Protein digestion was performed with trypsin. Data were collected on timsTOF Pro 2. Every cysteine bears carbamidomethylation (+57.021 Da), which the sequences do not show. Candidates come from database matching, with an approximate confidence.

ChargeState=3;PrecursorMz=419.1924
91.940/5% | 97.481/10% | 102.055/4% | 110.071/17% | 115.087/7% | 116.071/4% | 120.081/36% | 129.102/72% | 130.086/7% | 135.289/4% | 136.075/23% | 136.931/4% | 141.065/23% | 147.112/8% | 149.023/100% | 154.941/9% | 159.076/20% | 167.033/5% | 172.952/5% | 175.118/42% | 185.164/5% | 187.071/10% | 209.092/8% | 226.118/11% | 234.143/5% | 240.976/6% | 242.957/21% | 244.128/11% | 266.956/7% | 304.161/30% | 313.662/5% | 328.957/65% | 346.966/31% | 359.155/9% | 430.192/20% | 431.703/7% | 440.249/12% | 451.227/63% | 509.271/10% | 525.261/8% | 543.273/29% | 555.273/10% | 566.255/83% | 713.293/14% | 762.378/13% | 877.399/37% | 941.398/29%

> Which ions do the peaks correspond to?
175.118 y1+ +R, 304.161 y2+ +E, 451.227 y3+ +F, 226.118 y3++, 566.255 y4+ +D, 713.293 y5+ +M[+15.9949], 941.398 y7+ +DL, 187.071 b2+ +AD, 430.192 b4+ +KD, 543.273 b5+ +L, 762.378 y6-CH4SO+, 877.399 y7-CH4SO+, 525.261 b5-H2O+, 159.076 a2+, 244.128 int DK, 359.155 int DKD, 102.055 imm E, 120.081 imm F

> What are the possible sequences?
ADKDLM[+15.9949]DFER
P(correct): 0.99
Close rivals: none in contention

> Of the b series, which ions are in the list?
b2, b4 and b5.

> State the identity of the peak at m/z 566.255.
Ion y4+ is the peak at m/z 566.255: the last 4 residues (DFER), charge 1+.

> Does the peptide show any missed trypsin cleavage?
1 left uncut: after K3.